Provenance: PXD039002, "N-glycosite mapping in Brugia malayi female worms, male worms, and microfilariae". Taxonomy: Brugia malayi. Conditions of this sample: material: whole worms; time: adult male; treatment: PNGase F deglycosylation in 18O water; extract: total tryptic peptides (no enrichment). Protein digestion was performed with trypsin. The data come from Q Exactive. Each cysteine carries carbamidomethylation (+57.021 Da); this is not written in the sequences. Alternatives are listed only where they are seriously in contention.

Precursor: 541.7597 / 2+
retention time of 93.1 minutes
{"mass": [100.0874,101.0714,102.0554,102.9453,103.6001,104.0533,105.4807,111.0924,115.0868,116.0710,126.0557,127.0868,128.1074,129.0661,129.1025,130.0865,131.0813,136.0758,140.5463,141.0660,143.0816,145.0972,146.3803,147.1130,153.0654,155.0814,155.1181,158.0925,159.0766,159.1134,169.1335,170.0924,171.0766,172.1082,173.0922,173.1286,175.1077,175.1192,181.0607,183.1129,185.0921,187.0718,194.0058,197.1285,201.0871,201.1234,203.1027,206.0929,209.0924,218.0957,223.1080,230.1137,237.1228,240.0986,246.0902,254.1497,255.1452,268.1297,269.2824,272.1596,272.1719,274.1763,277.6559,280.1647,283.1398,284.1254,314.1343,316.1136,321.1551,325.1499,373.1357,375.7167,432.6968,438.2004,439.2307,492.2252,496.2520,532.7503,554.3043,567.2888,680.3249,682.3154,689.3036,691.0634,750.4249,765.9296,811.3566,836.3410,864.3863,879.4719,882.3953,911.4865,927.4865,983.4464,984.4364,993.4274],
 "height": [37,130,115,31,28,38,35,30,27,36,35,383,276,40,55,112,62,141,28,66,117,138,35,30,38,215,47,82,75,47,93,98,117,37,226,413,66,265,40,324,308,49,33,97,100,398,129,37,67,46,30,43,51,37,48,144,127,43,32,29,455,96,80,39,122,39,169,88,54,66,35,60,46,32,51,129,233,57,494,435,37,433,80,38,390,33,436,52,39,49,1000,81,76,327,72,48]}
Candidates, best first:
  VTAEDAGTYR [99%]
Theoretical neutral mass: 1081.5040 Da
Share of listed intensity explained: 53%
Backbone bonds with an ion: 8 of 9
Residues whose order the peaks leave open: T8-Y9
Fragment annotation: int AG-CO (101.0714) | E immonium (102.0554) | int AG (129.0661) | int GT-CO (131.0813) | Y immonium (136.0758) | int GT-H2O (141.0660) | int TA-CO (145.0972) | int TA-H2O (155.0814) | y1-NH3 (158.0925) | int GT (159.0766) | int TA (173.0922) | a2 (173.1286) | y1 (175.1192) | b2-H2O (183.1129) | int DA (187.0718) | int AE (201.0871) | b2 (201.1234) | int AGT (230.1137) | b3-H2O (254.1497) | b3 (272.1596) | int AED (316.1136) | y2-NH3 (321.1551) | int EDAG (373.1357) | y8-H2O++ (432.6968) | y3 (439.2307) | y9++ (492.2252) | y4 (496.2520) | precursor-H2O++ (532.7503) | y5 (567.2888) | y6 (682.3154) | y7 (811.3566) | y8-H2O (864.3863) | y8 (882.3953) | y9 (983.4464)